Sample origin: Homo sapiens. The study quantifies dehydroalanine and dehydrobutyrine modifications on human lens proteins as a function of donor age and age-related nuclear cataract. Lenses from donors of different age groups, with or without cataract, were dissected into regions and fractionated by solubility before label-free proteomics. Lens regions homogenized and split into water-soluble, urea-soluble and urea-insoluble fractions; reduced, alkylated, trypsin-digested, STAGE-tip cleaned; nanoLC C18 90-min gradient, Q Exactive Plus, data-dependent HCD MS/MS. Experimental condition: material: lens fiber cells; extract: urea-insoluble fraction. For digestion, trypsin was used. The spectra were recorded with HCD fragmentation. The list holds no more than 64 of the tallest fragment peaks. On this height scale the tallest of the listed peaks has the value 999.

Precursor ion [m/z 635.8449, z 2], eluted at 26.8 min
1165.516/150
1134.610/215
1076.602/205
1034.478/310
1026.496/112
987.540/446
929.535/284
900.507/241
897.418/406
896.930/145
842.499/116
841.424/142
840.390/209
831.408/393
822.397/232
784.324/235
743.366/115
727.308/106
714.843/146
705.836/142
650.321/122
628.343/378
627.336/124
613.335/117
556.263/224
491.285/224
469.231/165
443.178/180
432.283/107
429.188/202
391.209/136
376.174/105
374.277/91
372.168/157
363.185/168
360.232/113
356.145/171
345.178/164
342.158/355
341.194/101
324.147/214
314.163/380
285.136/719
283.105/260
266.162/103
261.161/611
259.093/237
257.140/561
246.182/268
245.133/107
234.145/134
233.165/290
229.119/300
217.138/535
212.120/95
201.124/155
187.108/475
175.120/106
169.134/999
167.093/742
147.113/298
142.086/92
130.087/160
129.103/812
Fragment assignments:
m/z 129.103: y1-H2O
m/z 167.093: a1
m/z 897.418: b7
m/z 314.163: a2
m/z 342.158: b2
m/z 147.113: y1
m/z 929.535: y8
m/z 246.182: y2
m/z 784.324: b6
m/z 324.147: b2-H2O
m/z 1076.602: y9
m/z 429.188: b3
m/z 443.178: int SPEE
m/z 356.145: int PEE
m/z 469.231: int PEEL
m/z 130.087: y1-NH3
m/z 627.336: parent-NH3 2+
m/z 842.499: y7
m/z 374.277: y3
First choice: H(cam)FSPEELKVK [0.65] / (cam)-HFSPEELKVK [0.20]
The site of the modification is ambiguous.
From protein: Alpha-crystallin B chain (CRYAB, P02511); Taxon: Homo sapiens; Measured neutral mass: 1269.675 Da